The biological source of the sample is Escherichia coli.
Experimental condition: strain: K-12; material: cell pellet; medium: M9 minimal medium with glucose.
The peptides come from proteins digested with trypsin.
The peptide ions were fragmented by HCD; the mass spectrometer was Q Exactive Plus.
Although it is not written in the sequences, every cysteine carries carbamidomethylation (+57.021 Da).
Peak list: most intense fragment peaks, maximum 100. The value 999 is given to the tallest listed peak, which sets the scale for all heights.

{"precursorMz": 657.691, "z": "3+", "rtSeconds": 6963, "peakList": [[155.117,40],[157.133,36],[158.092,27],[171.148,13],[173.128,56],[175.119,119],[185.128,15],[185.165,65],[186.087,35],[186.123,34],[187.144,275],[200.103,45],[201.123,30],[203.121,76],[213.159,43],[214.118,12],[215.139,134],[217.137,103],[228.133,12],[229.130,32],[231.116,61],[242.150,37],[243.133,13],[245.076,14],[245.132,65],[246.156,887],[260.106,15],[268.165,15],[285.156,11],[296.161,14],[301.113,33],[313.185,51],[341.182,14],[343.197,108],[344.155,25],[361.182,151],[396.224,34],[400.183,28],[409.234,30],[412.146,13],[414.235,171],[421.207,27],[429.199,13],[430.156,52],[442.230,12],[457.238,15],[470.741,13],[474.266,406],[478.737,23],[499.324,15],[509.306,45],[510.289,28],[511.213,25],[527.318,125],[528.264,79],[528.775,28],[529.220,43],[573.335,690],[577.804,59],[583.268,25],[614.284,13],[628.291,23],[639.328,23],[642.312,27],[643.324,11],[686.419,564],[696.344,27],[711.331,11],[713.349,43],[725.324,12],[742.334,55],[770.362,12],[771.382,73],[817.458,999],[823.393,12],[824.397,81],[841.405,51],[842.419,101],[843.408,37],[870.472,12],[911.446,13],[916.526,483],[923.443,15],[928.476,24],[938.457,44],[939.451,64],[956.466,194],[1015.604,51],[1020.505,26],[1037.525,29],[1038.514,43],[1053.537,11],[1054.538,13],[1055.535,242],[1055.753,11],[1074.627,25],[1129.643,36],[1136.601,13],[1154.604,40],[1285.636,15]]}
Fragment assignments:
- 157.133: internal AI-CO
- 158.092: y1-NH3
- 175.119: y1
- 185.128: internal AI
- 185.165: internal LV-CO
- 186.087: internal AN
- 186.123: internal NV-CO
- 187.144: a2
- 200.103: internal QA
- 203.121: internal VM-CO
- 213.159: internal LV
- 214.118: internal NV
- 215.139: b2
- 217.137: internal ML-CO
- 229.130: y2-NH3
- 231.116: internal VM
- 242.150: internal LQ
- 243.133: internal IE
- 245.076: internal ED
- 245.132: internal ML
- 246.156: y2
- 285.156: internal ANV
- 301.113: internal DAN
- 313.185: internal LQA
- 343.197: b3
- 344.155: y3-NH3
- 361.182: y3
- 396.224: b4-H2O
- 400.183: internal DANV
- 409.234: y7 2+
- 414.235: b4
- 429.199: internal AIED
- 430.156: internal EDAN
- 442.230: internal QAIE
- 457.238: y4-NH3
- 474.266: y4
- 499.324: a5
- 509.306: b5-H2O
- 510.289: b5-NH3
- 527.318: b5
- 573.335: y5
- 639.328: b6-NH3
- 686.419: y6
- 771.382: b7
- 817.458: y7
- 842.419: b8
- 916.526: y8
- 928.476: a9
- 938.457: b9-H2O
- 956.466: b9
- 1015.604: y9
- 1037.525: b10-H2O
- 1038.514: b10-NH3
- 1055.535: b10
- 1129.643: y10
- 1136.601: b11-H2O
- 1154.604: b11
- 1285.636: b12
Possible sequences:
#1 TLQAIEDANVVMLVIDAR - high
Cleavages seen: 15 of 17; Protein match: GTPase Der (der, P0A6P6); Taxon: Escherichia coli; Measured neutral mass: 1970.051 Da; Order not shown by the fragments: T1-L2, E6-D7